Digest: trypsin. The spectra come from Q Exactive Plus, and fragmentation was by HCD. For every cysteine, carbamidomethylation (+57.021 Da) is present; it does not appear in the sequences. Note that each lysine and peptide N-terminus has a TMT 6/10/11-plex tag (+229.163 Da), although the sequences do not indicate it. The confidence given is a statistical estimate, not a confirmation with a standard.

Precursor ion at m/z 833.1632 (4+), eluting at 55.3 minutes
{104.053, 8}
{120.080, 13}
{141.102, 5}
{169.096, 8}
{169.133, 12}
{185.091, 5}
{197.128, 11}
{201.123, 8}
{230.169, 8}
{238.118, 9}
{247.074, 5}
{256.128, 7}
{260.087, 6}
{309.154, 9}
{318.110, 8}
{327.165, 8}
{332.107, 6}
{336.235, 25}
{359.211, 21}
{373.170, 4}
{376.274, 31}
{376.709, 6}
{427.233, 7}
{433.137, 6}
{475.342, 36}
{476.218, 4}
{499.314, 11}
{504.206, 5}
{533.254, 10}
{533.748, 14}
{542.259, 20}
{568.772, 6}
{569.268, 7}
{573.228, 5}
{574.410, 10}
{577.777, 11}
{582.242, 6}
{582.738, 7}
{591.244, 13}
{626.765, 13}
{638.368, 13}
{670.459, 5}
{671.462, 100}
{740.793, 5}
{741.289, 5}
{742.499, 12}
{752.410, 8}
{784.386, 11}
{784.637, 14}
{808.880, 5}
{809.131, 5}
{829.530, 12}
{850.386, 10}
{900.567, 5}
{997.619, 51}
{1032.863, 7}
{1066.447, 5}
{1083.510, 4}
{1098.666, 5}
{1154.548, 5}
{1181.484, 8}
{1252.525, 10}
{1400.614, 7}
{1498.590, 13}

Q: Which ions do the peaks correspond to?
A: 376.274 = y1 +K | 475.342 = y2 +V | 574.410 = y3 +V | 671.462 = y4 +P | 336.235 = y4(2+) | 742.499 = y5 +A | 829.530 = y6 +S | 900.567 = y7 +A | 997.619 = y8 +P | 499.314 = y8(2+) | 1098.666 = y9 +T | 359.211 = b1 +E | 850.386 = b5 | 1181.484 = b8 +TDD | 1252.525 = b9 +A | 1498.590 = b11 +MD | 638.368 = b4-98 | 752.410 = b5-98 | 1083.510 = b8-98 | 1154.548 = b9-98 | 1400.614 = b11-98 | 141.102 = PA-28 internal | 169.096 = PA internal | 169.133 = PV-28 internal | 197.128 = PV internal | 201.123 = LS internal | 238.118 = PAS-18 internal | 247.074 = MD internal | 256.128 = PAS internal | 260.087 = SGD internal | 318.110 = DAM internal | 327.165 = PASA internal | 332.107 = TDD internal | 373.170 = LSGD internal | 433.137 = DDAM internal | 104.053 = imm. M | 120.080 = imm. F | 230.169 = intact tag

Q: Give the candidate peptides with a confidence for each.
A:
1) EPS[+79.9663]LNTDDAMDILSGDFTTPASAPVVK, 99%

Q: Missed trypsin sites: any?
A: It has none.

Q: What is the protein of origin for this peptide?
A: Calpastatin (cast, A0A8M3ALB2), residues 427 to 453.

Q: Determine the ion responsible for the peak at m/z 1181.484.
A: m/z 1181.484 is b8: the first 8 residues (EPSLNTDD), charge 1+.